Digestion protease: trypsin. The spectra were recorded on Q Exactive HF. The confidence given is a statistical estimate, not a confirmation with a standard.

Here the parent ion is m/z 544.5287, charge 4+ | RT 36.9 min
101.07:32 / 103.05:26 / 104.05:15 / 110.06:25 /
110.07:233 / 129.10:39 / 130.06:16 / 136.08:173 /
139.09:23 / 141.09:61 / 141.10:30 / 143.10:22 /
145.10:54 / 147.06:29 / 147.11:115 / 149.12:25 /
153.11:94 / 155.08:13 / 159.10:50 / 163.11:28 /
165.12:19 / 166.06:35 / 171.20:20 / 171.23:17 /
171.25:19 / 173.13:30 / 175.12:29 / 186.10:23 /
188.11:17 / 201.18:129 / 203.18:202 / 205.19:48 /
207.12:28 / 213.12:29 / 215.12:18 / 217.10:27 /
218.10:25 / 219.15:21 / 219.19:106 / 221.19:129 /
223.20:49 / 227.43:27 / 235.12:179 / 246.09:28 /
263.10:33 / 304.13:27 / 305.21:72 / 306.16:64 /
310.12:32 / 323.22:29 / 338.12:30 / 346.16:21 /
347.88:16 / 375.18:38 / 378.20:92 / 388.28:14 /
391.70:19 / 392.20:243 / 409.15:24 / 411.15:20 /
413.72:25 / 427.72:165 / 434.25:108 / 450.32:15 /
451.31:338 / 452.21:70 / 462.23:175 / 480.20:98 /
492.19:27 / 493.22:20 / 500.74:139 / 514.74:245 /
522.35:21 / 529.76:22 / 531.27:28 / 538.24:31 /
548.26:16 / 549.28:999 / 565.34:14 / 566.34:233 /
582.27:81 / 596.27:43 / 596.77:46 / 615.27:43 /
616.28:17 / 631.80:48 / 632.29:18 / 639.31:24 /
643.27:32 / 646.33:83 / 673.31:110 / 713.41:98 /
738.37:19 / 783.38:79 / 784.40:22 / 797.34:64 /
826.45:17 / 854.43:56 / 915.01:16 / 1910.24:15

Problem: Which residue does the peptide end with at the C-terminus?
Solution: The residue is lysine (K).

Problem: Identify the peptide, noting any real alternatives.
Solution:
- [+304.2054]-EDPHAC[+71.0371]YATVFDK[+304.2054]: 0.90

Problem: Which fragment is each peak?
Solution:
| m/z | ion |
|---|---|
| 451.31 | y1 |
| 566.34 | y2 |
| 713.41 | y3 |
| 434.25 | b1 |
| 549.28 | b2 |
| 646.33 | b3 |
| 783.38 | b4 |
| 392.20 | b4++ |
| 854.43 | b5 |
| 427.72 | b5++ |
| 514.74 | b6++ |
| 596.27 | b7++ |
| 631.80 | b8++ |
| 531.27 | b2-H2O |
| 673.31 | b9-H2O++ |
| 246.09 | int. AC[+71.0371] |
| 263.10 | int. FD |
| 306.16 | int. PHA |
| 310.12 | int. C[+71.0371]Y-CO |
| 338.12 | int. C[+71.0371]Y |
| 409.15 | int. AC[+71.0371]Y |
| 110.07 | Imm-H |
| 136.08 | Imm-Y |
| 305.21 | intact tag |
| 596.77 | b7++ 13C |

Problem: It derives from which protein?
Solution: Albumin (B3VHM9), residues 363 to 375; number of other genes with the same peptide: 1.

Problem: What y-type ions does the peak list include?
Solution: y1, y2 and y3.

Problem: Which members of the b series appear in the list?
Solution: b1, b2, b3, b4, b5, b6, b7 and b8.

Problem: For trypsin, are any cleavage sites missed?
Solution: No site was missed.